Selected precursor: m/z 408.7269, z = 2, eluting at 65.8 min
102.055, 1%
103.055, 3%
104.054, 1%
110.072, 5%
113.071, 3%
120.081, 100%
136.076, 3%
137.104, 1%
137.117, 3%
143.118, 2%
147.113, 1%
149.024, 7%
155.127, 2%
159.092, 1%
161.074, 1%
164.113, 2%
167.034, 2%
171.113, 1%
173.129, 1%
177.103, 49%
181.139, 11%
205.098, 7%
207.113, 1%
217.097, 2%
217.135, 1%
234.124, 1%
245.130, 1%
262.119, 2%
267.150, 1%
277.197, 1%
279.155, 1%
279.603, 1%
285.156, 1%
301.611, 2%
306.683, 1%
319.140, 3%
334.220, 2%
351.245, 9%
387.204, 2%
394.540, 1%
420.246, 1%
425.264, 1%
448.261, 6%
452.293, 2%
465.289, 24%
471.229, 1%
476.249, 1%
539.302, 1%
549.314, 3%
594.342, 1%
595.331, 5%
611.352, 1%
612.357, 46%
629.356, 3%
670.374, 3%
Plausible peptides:
  GFFNGLR(+6), probability 98%
Molecular formula: C32[13C]6H55N11O9
Theoretical neutral mass: 815.4386 Da
Precursor mass error: +0.9 ppm
Matched intensity: 79%
Backbone bonds with an ion: 4 of 6
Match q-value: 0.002
Order not shown by the fragments: G1-F2, G5-L6
Matched peaks:
181.139,y1
351.245,y3
465.289,y4
612.357,y5
306.683,y5++
205.098,b2
164.113,y1-NH3
277.197,y2-NH3
334.220,y3-NH3
448.261,y4-NH3
595.331,y5-NH3
177.103,a2
143.118,internal GL-CO
171.113,internal GL
234.124,internal FN-CO
262.119,internal FN
285.156,internal NGL
319.140,internal FNG
120.081,F immonium

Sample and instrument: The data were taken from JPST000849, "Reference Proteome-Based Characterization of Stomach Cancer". Species: Homo sapiens. Quantitative proteomic characterization of stomach (gastric) cancer cell lines using a SILAC-labelled reference proteome as an internal standard. Several gastric cancer cell lines (SNU-1, SNU-5, SNU-16, MKN-45, MKN-74) were analysed with replicates and peptide fractionation. The sample: strain: SNU-1; material: cells; health: stomach cancer; fraction: fraction 7. enzyme=trypsin. MS/MS on Q Exactive, fragmentation by HCD.